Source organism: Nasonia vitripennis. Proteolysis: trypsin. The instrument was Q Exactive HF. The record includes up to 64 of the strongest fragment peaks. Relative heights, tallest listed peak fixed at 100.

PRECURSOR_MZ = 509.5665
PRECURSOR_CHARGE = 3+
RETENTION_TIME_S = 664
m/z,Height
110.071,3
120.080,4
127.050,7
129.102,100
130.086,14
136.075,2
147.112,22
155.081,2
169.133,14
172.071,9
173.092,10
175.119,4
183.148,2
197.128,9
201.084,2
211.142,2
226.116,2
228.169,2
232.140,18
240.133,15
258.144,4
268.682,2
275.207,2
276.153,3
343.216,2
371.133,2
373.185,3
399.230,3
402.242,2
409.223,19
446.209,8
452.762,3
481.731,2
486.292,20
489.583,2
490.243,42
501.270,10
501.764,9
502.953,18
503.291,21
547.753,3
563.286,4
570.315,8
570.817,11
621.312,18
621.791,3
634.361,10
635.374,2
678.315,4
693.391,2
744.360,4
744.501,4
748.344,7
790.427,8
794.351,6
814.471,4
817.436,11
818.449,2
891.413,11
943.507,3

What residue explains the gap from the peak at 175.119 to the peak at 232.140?
Gap of 57.021 observed, consistent with residue mass 57.021 for glycine (G).

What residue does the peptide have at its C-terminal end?
Residue: arginine (R).

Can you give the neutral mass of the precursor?
The neutral mass is 1525.678 Da, from (m/z − 1.00728) × 3.

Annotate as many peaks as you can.
y1: 175.119
y2: 232.140
y6++: 373.185
y8++: 490.243
y9++: 547.753
y11++: 678.315
b2: 172.071
y8-NH3++: 481.731
H immonium: 110.071
F immonium: 120.080

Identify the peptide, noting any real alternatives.
GNNFDPHRQNDGR
Probability correct: 99%

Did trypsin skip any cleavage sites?
1 missed: after R8.

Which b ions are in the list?
b2.